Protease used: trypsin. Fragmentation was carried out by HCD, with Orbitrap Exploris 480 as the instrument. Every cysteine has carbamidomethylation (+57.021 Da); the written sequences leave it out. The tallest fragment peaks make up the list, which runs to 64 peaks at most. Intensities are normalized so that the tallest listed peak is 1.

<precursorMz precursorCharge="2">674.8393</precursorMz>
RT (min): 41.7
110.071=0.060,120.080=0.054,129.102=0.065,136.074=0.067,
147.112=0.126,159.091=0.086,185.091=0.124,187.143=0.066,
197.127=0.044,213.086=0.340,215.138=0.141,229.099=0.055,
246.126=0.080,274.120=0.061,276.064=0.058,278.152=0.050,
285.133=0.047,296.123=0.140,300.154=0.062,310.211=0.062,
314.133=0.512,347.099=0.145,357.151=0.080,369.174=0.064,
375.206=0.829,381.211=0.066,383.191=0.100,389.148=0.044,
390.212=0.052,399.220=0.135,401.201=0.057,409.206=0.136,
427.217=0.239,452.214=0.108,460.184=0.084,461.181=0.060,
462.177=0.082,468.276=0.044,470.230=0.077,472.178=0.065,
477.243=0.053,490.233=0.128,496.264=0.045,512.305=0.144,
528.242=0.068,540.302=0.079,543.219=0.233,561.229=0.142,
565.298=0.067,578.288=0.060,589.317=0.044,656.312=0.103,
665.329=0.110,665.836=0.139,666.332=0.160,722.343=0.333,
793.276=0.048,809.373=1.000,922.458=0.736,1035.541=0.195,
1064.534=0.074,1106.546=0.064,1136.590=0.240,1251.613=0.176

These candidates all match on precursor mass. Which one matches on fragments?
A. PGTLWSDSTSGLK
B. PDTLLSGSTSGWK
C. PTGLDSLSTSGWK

PDTLLSGSTSGWK (B). Match counts for b and y ions: 2 for A, 14 for B and 6 for C.

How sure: high
Peak assignments: y_1 +K = 147.112; y_3 +GW = 390.212; y_4 +S = 477.243; y_5 +T = 578.288; y_7 +GS = 722.343; y_8 +S = 809.373; y_9 +L = 922.458; y_10 +L = 1035.541; y_11 +T = 1136.590; y_12 +D = 1251.613; b_2 +PD = 213.086; b_3 +T = 314.133; b_4 +L = 427.217; b_5 +L = 540.302; y_1-H2O = 129.102; b_3-H2O = 296.123; b_4-H2O = 409.206; a_2 = 185.091; a_4 = 399.220; a_5 = 512.305; precursor-H2O^2 = 665.836; TL-CO internal = 187.143; TL-H2O internal = 197.127; TL internal = 215.138; immonium W = 159.091; precursor-H2O^2 M+1 = 666.332